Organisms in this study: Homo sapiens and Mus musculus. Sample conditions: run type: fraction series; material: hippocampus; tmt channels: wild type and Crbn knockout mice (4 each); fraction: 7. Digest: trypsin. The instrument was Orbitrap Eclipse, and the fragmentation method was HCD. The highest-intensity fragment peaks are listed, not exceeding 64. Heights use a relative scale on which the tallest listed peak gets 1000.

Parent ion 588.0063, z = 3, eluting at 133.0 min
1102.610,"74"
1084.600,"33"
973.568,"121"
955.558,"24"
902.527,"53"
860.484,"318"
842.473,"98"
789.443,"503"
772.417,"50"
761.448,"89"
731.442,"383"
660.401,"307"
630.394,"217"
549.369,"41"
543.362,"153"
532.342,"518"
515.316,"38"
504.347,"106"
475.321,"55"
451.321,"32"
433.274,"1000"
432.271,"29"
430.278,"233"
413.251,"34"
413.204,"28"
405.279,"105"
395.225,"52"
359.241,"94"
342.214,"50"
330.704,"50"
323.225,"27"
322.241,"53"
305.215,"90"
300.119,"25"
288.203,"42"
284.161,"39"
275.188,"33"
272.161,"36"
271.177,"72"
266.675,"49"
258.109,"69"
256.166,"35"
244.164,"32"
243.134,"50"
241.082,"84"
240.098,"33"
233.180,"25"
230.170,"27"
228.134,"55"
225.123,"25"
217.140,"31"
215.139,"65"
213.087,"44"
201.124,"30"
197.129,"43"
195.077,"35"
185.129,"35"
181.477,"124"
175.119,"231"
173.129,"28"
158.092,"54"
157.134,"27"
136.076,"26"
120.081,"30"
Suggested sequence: [TMTpro]-QVQELETSLAALR 0.99
Monoisotopic mass: 1760.9957 Da
Error: +0.8 ppm
Backbone bonds with an ion: 12 of 12
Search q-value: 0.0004
Protein match: Golgin subfamily A member 2 (Golga2, Q921M4)
Taxon: Mus musculus
Measured neutral mass: 1760.997 Da
Residues whose order the peaks leave open: none
Explained peaks: 157.13 (internal LA-CO) | 158.09 (y1-NH3) | 173.13 (internal SL-CO) | 175.12 (y1) | 185.13 (internal LA) | 201.12 (internal SL) | 215.14 (internal EL-CO) | 225.12 (internal EL-H2O) | 228.13 (internal VQ) | 240.10 (internal QE-H2O) | 243.13 (internal EL) | 256.17 (internal LAA) | 258.11 (internal QE) | 271.18 (y2-NH3) | 272.16 (internal SLA) | 288.20 (y2) | 305.22 (intact tag) | 342.21 (y3-NH3) | 359.24 (y3) | 405.28 (a1) | 413.25 (y4-NH3) | 430.28 (y4) | 433.27 (b1) | 504.35 (a2) | 515.32 (b2-NH3) | 532.34 (b2) | 543.36 (y5) | 630.39 (y6) | 660.40 (b3) | 731.44 (y7) | 761.45 (a4) | 772.42 (b4-NH3) | 789.44 (b4) | 842.47 (y8-H2O) | 860.48 (y8) | 902.53 (b5) | 955.56 (y9-H2O) | 973.57 (y9) | 1084.60 (y10-H2O) | 1102.61 (y10)